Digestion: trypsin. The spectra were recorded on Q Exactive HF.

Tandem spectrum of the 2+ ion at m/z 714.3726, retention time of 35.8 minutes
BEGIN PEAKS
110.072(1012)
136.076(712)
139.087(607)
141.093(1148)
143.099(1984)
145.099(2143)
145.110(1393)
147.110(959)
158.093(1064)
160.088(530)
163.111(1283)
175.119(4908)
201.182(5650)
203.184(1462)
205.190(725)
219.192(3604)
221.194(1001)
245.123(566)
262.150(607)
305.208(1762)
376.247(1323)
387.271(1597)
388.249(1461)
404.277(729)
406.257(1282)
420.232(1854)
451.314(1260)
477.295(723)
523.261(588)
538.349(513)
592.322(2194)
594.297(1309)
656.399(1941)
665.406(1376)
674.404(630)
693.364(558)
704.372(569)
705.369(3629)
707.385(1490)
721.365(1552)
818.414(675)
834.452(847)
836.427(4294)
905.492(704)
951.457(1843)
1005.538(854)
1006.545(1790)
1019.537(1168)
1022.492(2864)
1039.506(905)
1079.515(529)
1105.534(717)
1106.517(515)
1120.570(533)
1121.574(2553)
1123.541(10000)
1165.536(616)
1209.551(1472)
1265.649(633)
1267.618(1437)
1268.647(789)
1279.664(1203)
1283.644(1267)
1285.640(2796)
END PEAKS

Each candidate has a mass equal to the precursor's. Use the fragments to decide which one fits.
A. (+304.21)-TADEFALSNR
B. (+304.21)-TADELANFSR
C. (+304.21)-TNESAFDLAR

B, peptide (+304.21)-TADELANFSR. The counts of b and y ions that match are 9 for A, 15 for B and 3 for C.

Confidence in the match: almost certain, 99%
Assignments: y1 175.119; y7 836.427; parent-H2O^2+ 705.369; y9 1022.492; b3 592.322; y8 951.457; b4 721.365; y6 707.385; y5 594.297; b1 406.257; b7 1019.537; y1-NH3 158.093; b5 834.452; b2 477.295; b6 905.492; y7-H2O 818.414; y2 262.150; y4 523.261; y2-NH3 245.123